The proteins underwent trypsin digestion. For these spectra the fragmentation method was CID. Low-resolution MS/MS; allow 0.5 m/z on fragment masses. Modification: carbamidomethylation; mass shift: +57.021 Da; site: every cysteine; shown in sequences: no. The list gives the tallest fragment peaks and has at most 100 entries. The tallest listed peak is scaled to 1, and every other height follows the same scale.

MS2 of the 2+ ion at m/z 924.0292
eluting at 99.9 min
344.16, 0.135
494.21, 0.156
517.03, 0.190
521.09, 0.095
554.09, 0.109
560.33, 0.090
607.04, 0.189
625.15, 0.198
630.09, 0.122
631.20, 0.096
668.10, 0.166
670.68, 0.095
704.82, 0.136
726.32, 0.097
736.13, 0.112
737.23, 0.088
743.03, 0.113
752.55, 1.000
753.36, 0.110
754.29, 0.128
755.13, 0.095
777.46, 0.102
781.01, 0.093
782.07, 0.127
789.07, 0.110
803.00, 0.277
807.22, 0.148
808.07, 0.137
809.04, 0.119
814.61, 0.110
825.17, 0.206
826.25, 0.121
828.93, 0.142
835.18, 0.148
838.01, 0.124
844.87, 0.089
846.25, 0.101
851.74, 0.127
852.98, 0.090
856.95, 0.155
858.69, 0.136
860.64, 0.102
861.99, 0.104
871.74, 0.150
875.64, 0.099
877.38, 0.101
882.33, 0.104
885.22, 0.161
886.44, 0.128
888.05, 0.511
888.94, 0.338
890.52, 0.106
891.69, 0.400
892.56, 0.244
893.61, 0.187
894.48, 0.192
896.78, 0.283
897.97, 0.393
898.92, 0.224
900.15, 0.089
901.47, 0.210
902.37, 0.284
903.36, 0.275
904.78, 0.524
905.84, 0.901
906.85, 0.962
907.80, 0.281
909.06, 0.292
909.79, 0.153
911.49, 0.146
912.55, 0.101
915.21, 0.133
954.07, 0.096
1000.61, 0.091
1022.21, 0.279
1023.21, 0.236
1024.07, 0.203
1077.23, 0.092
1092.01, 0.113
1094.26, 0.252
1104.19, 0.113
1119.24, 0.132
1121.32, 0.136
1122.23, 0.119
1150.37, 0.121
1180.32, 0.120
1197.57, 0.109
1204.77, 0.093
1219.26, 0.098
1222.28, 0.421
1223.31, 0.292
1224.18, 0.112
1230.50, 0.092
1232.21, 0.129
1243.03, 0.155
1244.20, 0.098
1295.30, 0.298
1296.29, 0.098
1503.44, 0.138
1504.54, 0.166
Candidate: ELTPAITVLQLFLSSSK
Estimated confidence: very high
Not ruled out: none close
Modifications: none; Molecular formula: C85H143N19O26; Theoretical neutral mass: 1846.0452 Da; Mass error: -0.7 ppm; Intensity explained: 21%; Cleavages seen: 8 of 16; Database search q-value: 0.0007; Order not fixed by the main ion series: E1-T3, P4-I6, L13-K17
Fragment assignments:
mz,ion
521.09,y5
607.04,b6-H2O
625.15,b6
668.10,y6
752.55,y14²⁺
781.01,y7
807.22,b8-H2O
825.17,b8
826.25,b8 13C
909.06,y8
1022.21,y9
1121.32,y10
1122.23,y10 13C
1222.28,y11
1223.31,y11 13C
1503.44,y14